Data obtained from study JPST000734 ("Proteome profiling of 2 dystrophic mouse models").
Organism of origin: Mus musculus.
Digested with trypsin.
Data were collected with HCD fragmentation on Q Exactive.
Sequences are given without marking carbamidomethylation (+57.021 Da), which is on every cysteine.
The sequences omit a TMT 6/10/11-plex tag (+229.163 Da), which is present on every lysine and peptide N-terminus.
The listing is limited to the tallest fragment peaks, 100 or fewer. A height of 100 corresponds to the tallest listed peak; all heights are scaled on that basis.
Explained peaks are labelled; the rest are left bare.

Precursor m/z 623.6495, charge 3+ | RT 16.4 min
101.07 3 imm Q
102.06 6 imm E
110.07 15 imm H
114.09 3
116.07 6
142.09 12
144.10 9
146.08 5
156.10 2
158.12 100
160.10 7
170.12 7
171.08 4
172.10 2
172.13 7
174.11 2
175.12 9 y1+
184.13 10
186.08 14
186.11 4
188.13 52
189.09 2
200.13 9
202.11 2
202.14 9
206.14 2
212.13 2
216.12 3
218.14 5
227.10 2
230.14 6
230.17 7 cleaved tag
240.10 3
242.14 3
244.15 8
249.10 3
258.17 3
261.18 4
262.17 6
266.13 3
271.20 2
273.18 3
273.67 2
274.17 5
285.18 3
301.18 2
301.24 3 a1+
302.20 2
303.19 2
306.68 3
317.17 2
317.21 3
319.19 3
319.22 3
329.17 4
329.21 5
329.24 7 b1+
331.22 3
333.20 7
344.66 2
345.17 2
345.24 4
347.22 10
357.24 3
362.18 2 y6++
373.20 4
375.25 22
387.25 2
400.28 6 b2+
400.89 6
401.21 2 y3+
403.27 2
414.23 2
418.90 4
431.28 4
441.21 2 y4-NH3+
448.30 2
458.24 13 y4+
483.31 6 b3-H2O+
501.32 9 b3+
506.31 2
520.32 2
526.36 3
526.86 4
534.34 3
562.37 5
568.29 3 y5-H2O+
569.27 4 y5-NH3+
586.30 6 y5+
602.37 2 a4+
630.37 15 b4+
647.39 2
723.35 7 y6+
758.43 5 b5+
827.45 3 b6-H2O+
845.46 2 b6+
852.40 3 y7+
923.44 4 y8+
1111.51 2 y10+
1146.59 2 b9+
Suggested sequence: VATEQSTAEHQGPER [near certain, 99%]
Modified residues: only the fixed ones | Theoretical neutral mass: 1867.9227 Da | Precursor mass error: +2.1 ppm | Intensity explained: 24% | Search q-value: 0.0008 | From protein: RIKEN cDNA 2900026A02 gene (2900026A02Rik, A0A1B0GR85) | Taxon: Mus musculus | Order taken from the database: P13-E14